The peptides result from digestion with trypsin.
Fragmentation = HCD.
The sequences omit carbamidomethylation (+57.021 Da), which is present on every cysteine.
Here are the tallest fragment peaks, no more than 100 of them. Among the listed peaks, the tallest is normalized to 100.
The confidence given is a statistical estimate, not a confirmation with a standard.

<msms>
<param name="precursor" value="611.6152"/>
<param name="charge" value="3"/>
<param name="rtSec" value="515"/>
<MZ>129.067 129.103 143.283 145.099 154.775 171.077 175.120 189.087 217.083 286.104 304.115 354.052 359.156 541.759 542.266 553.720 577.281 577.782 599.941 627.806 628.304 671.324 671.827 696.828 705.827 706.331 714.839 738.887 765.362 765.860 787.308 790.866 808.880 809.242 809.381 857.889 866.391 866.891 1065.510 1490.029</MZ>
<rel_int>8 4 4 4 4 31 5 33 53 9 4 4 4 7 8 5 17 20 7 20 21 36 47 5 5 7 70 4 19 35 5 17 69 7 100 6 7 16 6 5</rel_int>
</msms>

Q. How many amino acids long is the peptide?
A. A total of 18 residues.

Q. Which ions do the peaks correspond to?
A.
| m/z | ion |
|---|---|
| 175.120 | y1 +R |
| 541.759 | y10++ |
| 577.281 | y11++ +A |
| 627.806 | y12++ +T |
| 671.324 | y13++ +S |
| 714.839 | y14++ +S |
| 765.362 | y15++ +T |
| 808.880 | y16++ +S |
| 866.391 | y17++ +D |
| 217.083 | b2 +TD |
| 304.115 | b3 +S |
| 705.827 | y14-H2O++ |
| 706.331 | y14-NH3++ |
| 857.889 | y17-NH3++ |
| 286.104 | b3-H2O |
| 189.087 | a2 |
| 542.266 | y10++ iso1 |
| 577.782 | y11++ iso1 |
| 628.304 | y12++ iso1 |
| 671.827 | y13++ iso1 |
| 809.381 | y16++ iso1 |

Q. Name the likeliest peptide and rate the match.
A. TDSTSSTASSTSNRSSTR (0.99)

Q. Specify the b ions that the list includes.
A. b2 and b3.

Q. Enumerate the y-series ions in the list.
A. y1, y10, y11, y12, y13, y14, y15, y16 and y17.

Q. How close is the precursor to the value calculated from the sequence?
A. The mass error is +5.1 ppm, as the calculated m/z is 611.6121.

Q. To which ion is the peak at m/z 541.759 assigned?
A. m/z 541.759 corresponds to y10++, i.e. the last 10 residues (SSTSNRSSTR), charge 2+.